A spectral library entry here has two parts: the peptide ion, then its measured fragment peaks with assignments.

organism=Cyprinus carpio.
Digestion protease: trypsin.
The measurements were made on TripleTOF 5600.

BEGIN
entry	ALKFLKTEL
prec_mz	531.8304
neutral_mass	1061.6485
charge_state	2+
| M/Z | Relative intensity | annotation |
| ----- | ----- | ----- |
| 120.08 | 350 | imm. F |
| 129.07 | 134 |  |
| 129.10 | 939 |  |
| 147.11 | 129 |  |
| 157.13 | 484 | a2 |
| 178.07 | 134 |  |
| 185.12 | 129 |  |
| 187.07 | 129 |  |
| 195.09 | 177 |  |
| 233.16 | 220 |  |
| 237.13 | 172 |  |
| 240.10 | 177 |  |
| 240.13 | 177 |  |
| 242.19 | 263 | internal-LK |
| 258.15 | 220 |  |
| 266.13 | 215 |  |
| 362.20 | 172 | y3 |
| 371.25 | 177 |  |
| 389.25 | 311 |  |
| 395.16 | 350 |  |
| 431.25 | 220 | y7-NH3(2+) |
| 439.77 | 350 | y7(2+) |
| 460.30 | 263 | b4 |
| 472.28 | 352 | y4-H2O |
| 480.26 | 177 |  |
| 490.29 | 531 | y4 |
| 496.31 | 177 | y8(2+) |
| 508.25 | 352 |  |
| 522.82 | 220 | precursor-H2O(2+) |
| 526.33 | 172 |  |
| 573.37 | 450 | b5 |
| 603.38 | 575 | y5 |
| 619.34 | 172 |  |
| 652.33 | 177 |  |
| 703.36 | 172 |  |
| 719.45 | 172 |  |
| 740.34 | 172 |  |
| 747.44 | 307 |  |
| 750.45 | 999 | y6 |
| 787.40 | 172 |  |
| 797.40 | 220 |  |
| 867.42 | 139 |  |
| 878.53 | 893 | y7 |
| 884.51 | 134 |  |
| 895.41 | 172 |  |
| 901.52 | 129 |  |
| 931.54 | 129 |  |
| 949.46 | 129 |  |
| 949.56 | 129 |  |
| 962.48 | 86 |  |
| 1007.55 | 86 |  |
| 1013.55 | 177 |  |
| 1033.53 | 86 |  |
| 1035.51 | 86 |  |
| 1101.55 | 86 |  |
| 1513.90 | 43 |  |
| 1547.74 | 43 |  |
| 1562.79 | 43 |  |
| 1572.90 | 43 |  |
| 1748.88 | 43 |  |
| 1750.70 | 46 |  |
END
Chance of being right: 99%

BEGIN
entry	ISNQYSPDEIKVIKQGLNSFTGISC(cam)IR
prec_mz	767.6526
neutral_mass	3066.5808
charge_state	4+
| M/Z | Relative intensity | annotation |
| ----- | ----- | ----- |
| 120.08 | 117 | imm. F |
| 129.10 | 260 |  |
| 136.08 | 146 | imm. Y |
| 175.12 | 146 | y1 |
| 201.13 | 174 | b2 |
| 213.09 | 114 | internal-PD |
| 228.14 | 89 |  |
| 243.11 | 231 |  |
| 282.13 | 114 |  |
| 313.12 | 114 |  |
| 330.14 | 203 | internal-SNQ |
| 342.12 | 179 |  |
| 343.14 | 114 |  |
| 389.16 | 149 |  |
| 395.19 | 114 |  |
| 425.22 | 142 | b4-H2O |
| 429.19 | 114 |  |
| 455.22 | 114 |  |
| 467.25 | 89 |  |
| 493.19 | 89 |  |
| 535.27 | 467 | y4 |
| 561.27 | 114 |  |
| 573.23 | 114 |  |
| 583.31 | 177 | internal-PDEIK |
| 628.35 | 147 |  |
| 648.34 | 120 | y5 |
| 664.39 | 116 |  |
| 682.37 | 288 |  |
| 702.37 | 114 |  |
| 705.37 | 778 | y6 |
| 706.39 | 238 |  |
| 769.39 | 146 |  |
| 795.47 | 233 |  |
| 806.41 | 999 | y7 |
| 847.42 | 174 |  |
| 897.49 | 114 |  |
| 932.47 | 114 |  |
| 953.49 | 348 | y8 |
| 959.45 | 114 |  |
| 983.46 | 89 |  |
| 998.45 | 236 |  |
| 1017.59 | 119 | y18(2+) |
| 1040.53 | 231 | y9 |
| 1043.51 | 117 |  |
| 1047.54 | 117 |  |
| 1051.58 | 114 |  |
| 1066.51 | 89 |  |
| 1152.58 | 89 |  |
| 1154.57 | 353 | y10 |
| 1155.59 | 171 |  |
| 1188.14 | 200 | y21(2+) |
| 1212.58 | 146 |  |
| 1231.64 | 89 | y22(2+) |
| 1324.68 | 437 | y12 |
| 1325.65 | 146 |  |
| 1413.74 | 117 |  |
| 1435.68 | 142 | y13-NH3 |
| 1452.75 | 231 | y13 |
| 1453.73 | 181 |  |
| 1580.87 | 171 |  |
| 1581.84 | 142 |  |
| 1693.94 | 134 | y15 |
| 1792.95 | 117 | y16 |
| 2463.30 | 174 |  |
END
Chance of being right: 99%